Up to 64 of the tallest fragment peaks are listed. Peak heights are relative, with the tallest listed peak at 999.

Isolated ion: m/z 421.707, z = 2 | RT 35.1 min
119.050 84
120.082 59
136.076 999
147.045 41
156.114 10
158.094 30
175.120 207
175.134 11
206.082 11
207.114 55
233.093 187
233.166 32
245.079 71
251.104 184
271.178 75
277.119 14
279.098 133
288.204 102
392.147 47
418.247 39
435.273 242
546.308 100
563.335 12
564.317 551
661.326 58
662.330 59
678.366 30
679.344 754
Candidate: YDQ[+0.9840]FLR
Probability: 99%
Competing matches: none in contention
PTMs: deamidation on Q3
Intensity explained: 87%
Backbone bonds with an ion: 5 of 5
Organism: Homo sapiens
Assigned peaks: 120.082 is immonium F; 136.076 is immonium Y; 158.094 is y1-NH3+; 175.120 is y1+; 245.079 is DQ[+0.9840] internal; 251.104 is a2+; 271.178 is y2-NH3+; 277.119 is Q[+0.9840]F internal; 279.098 is b2+; 288.204 is y2+; 392.147 is DQ[+0.9840]F internal; 418.247 is y3-NH3+; 435.273 is y3+; 546.308 is y4-H2O+; 564.317 is y4+; 661.326 is y5-H2O+; 679.344 is y5+

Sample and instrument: Species of origin: Homo sapiens. The digestion used trypsin. MS/MS fragmentation: HCD.